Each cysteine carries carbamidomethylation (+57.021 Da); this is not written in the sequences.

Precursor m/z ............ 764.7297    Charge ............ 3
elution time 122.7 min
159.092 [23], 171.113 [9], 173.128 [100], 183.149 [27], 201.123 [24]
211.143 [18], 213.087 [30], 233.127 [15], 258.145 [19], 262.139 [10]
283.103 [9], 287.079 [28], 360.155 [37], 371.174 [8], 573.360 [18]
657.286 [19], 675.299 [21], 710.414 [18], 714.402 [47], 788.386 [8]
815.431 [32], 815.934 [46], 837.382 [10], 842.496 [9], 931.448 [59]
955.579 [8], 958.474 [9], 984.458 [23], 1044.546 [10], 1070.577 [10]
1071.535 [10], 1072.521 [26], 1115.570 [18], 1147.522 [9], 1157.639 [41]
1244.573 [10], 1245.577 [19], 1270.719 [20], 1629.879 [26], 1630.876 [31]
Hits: {"TVGNAGYPDFISDIKPIIEDK": 0.90}
Formula: C104H162N24O34; Precursor mass error: -0.5 ppm; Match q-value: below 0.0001; Source protein: Vitellogenin (MEDL_8662, A0A8S3QDI8); Species: Mytilus edulis; Neutral mass: 2291.167 Da; Stretches of unproven order: T1-V2, N4-Y7, P8-F10, S12-D13, P16-E19, D20-K21
Fragment assignments:
159.092 [23] ?, 171.113 [9] ?, 173.128 [100] a2, 183.149 [27] ?, 201.123 [24] b2
211.143 [18] ?, 213.087 [30] ?, 233.127 [15] ?, 258.145 [19] b3, 262.139 [10] y2
283.103 [9] ?, 287.079 [28] ?, 360.155 [37] internal-PDF, 371.174 [8] ?, 573.360 [18] ?
657.286 [19] ?, 675.299 [21] internal-PDFISD, 710.414 [18] ?, 714.402 [47] y6, 788.386 [8] ?
815.431 [32] y14++, 815.934 [46] y14++ 13C, 837.382 [10] ?, 842.496 [9] y7, 931.448 [59] ?
955.579 [8] y8, 958.474 [9] ?, 984.458 [23] ?, 1044.546 [10] ?, 1070.577 [10] ?
1071.535 [10] ?, 1072.521 [26] ?, 1115.570 [18] ?, 1147.522 [9] ?, 1157.639 [41] y10
1244.573 [10] ?, 1245.577 [19] ?, 1270.719 [20] y11, 1629.879 [26] y14, 1630.876 [31] y14 13C

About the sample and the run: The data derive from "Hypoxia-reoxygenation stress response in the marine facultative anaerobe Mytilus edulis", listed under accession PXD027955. Taxon: Mytilus edulis. Experimental condition: material: digestive gland mitochondria; extract: phosphoprotein enrichment; treatment: normoxic control. The proteins had been digested by trypsin. The data come from Q Exactive.